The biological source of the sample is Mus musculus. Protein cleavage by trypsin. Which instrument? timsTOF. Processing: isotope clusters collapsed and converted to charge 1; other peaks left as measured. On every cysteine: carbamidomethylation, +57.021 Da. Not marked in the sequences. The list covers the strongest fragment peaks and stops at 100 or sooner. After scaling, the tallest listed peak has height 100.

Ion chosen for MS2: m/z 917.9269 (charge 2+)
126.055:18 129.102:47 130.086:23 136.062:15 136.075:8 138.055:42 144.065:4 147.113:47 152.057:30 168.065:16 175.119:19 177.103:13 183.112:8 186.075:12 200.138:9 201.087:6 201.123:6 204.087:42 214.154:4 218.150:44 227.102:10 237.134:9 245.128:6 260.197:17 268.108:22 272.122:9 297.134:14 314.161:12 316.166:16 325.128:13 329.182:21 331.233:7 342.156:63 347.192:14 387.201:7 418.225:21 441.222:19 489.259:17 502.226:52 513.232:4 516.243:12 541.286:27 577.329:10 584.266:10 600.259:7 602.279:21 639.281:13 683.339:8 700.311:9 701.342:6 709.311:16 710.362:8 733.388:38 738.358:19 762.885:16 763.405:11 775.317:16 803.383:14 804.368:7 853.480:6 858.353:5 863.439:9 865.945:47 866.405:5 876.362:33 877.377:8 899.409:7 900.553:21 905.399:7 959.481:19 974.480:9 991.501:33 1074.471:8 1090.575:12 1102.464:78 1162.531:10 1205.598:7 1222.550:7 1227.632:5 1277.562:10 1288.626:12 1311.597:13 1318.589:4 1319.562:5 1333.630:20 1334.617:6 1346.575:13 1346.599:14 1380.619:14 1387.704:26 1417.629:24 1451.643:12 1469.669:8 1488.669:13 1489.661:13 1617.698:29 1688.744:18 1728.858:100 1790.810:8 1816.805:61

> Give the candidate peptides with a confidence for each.
RETDGSETPEPFAAEAK
Posterior probability: 99%
Alternative assignments: none

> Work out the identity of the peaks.
129.102 y(1)-H2O
130.086 y(1)-NH3
147.113 y(1)
200.138 y(2)-H2O
201.123 y(2)-NH3
218.150 y(2)
272.122 internal AAE
316.166 internal PFA
329.182 y(3)-H2O
347.192 y(3)
387.201 b(3)
418.225 y(4)
489.259 y(5)
502.226 b(4)
516.243 internal PFAAE
600.259 b(11)(2+)
700.311 b(13)-H2O(2+)
709.311 b(13)(2+)
733.388 y(7)
775.317 b(7)
858.353 b(8)-H2O
876.362 b(8)
959.481 y(9)
1074.471 a(10)
1102.464 b(10)
1318.589 a(12)
1333.630 y(13)
1346.575 b(12)
1417.629 b(13)
1488.669 b(14)
1489.661 b(14) iso1
1617.698 b(15)
1688.744 b(16)

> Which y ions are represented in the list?
y1, y2, y3, y4, y5, y7, y9 and y13.

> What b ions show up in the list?
b3, b4, b7, b8, b10, b11, b12, b13, b14, b15 and b16.

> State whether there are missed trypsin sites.
Number missed: 1, directly after R1.

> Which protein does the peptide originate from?
Staphylococcal nuclease domain-containing protein 1 (Snd1, Q78PY7), residues 233 to 249.